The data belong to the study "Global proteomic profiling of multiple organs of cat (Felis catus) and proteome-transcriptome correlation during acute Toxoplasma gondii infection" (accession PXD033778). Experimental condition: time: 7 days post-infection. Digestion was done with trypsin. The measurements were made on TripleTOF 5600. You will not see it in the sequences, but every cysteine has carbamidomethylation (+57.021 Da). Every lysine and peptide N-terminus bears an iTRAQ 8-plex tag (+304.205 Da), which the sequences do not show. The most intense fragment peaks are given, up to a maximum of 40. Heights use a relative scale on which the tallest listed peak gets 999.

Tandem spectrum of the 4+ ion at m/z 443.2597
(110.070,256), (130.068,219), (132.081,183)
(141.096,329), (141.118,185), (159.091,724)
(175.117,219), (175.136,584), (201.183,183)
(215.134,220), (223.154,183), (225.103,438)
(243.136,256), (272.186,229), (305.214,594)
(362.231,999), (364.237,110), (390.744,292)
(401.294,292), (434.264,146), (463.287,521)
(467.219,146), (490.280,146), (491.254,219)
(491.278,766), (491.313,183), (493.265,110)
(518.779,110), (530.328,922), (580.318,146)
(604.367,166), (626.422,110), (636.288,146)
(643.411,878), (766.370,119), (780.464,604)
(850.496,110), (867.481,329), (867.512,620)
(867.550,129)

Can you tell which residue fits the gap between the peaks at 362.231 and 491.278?
The residue mass of glutamate (E) is 129.043, which matches the gap of 129.047.

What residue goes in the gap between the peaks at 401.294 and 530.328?
The distance between the peaks is 129.034, which fits the residue mass of glutamate (E), 129.043.

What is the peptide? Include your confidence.
GEILWSHLELLR
Assignment confidence: 0.99

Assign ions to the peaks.
y1 = 175.117 | y3 = 401.294 | y4 = 530.328 | y5 = 643.411 | y6 = 780.464 | y6++ = 390.744 | y7 = 867.512 | y7++ = 434.264 | b1 = 362.231 | b2 = 491.278 | b3 = 604.367 | y8-NH3++ = 518.779 | a2 = 463.287 | EI internal = 243.136 | immonium H = 110.070 | immonium W = 159.091 | whole tag = 305.214

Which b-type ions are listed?
b1, b2 and b3.

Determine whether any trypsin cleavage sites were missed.
Missed cleavages: none.